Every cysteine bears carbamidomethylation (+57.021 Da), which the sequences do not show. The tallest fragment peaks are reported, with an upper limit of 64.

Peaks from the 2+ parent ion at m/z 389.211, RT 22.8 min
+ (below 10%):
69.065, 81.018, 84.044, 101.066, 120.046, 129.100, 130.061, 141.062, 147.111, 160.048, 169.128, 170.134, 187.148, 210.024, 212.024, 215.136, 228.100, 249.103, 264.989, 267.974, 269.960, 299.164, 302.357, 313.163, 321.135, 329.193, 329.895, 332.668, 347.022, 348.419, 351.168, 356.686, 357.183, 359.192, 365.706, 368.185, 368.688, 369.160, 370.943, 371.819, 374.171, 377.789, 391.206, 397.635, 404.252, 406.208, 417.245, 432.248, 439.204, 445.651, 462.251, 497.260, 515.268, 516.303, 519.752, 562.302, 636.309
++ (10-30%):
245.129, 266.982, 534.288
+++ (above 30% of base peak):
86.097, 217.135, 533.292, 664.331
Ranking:
1. IMEGSIK (70%)
2. another sequence or form (30%)
Observed mass: 776.407 Da
Explained peaks:
y1 147.111
y4 404.252
y5 533.292
y6 664.331
y6++ 332.668
b2 245.129
b3 374.171
y1-H2O 129.100
a2 217.135
E-H2O immonium 84.044
L/I immonium 86.097

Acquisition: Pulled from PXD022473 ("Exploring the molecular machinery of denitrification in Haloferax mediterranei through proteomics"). Sample from Haloferax mediterranei ATCC 33500. Conditions of this sample: strain: R-4 (ATCC 33500); material: membrane fraction (detergent micelles); genotype: wild type; treatment: anaerobic with 50 mM nitrate (denitrifying); time: 6 days anaerobic incubation; medium: 20% salt water with 0.5% yeast extract; extract: Triton X-100 solubilised membrane proteins; method: reversed-phase peptide LC, positive ESI QTOF, Auto MS/MS. Digestion protease: trypsin. Peptides were fragmented with CID.